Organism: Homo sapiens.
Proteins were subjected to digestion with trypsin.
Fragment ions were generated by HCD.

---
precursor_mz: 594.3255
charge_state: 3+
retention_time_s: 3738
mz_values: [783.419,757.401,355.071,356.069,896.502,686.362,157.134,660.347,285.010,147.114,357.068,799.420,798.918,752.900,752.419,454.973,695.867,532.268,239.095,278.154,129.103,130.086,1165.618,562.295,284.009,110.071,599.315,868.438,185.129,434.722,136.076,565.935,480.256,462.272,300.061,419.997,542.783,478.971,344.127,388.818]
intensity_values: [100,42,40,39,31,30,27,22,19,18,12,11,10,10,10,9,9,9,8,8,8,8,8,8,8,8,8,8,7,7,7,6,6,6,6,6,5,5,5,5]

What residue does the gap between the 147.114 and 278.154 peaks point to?
The match is methionine (M): gap 131.040, residue mass 131.040.

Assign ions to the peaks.
110.071 imm. H
129.103 y1-H2O
130.086 y1-NH3
147.114 y1
157.134 a2
185.129 b2
278.154 y2
344.127 int PMD
434.722 y8-NH3²⁺
462.272 y4
660.347 b12²⁺
686.362 y6
695.867 b13²⁺
752.419 b14²⁺
757.401 y7
783.419 b7
798.918 y14²⁺
799.420 y14²⁺ 13C
868.438 y8-NH3
896.502 b8
1165.618 b11-NH3

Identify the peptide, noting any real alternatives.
{"AIVRPMDIQASHALMK": "99%"}

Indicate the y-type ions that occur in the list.
y1, y2, y4, y6, y7 and y14.

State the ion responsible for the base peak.
For m/z 783.419, the assignment is b7: the first 7 residues (AIVRPMD), charge 1+.